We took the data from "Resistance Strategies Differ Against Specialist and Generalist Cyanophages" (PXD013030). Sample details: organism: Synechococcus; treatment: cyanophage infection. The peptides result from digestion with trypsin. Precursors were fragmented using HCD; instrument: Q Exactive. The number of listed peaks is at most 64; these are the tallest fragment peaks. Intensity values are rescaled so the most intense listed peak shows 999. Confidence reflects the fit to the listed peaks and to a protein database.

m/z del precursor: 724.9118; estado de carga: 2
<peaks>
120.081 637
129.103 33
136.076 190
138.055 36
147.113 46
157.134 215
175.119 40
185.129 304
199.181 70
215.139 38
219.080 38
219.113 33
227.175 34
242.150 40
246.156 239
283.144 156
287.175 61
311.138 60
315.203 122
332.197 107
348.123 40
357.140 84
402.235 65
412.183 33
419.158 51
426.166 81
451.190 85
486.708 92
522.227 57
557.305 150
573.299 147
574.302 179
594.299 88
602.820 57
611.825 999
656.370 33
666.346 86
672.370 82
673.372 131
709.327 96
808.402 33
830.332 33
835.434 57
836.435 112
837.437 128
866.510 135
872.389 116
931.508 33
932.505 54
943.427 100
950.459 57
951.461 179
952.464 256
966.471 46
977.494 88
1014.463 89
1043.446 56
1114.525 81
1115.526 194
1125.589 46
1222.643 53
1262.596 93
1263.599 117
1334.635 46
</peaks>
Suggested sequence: LLPN(deam)GSPLVPVDAR [98%]
Modifications: deamidation on N4
Calculated monoisotopic mass: 1447.8035 Da
Precursor error: +3.8 ppm
Cleavages seen: 7 of 13
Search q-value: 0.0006
Measured neutral mass: 1447.809 Da
Identified fragments: 175.119 y1, 199.181 a2, 227.175 b2, 246.156 y2, 357.140 internal-PN(deam)GS, 557.305 y5, 602.820 y12-H2O++, 611.825 y12++, 656.370 y6, 866.510 y8, 1125.589 y11, 1222.643 y12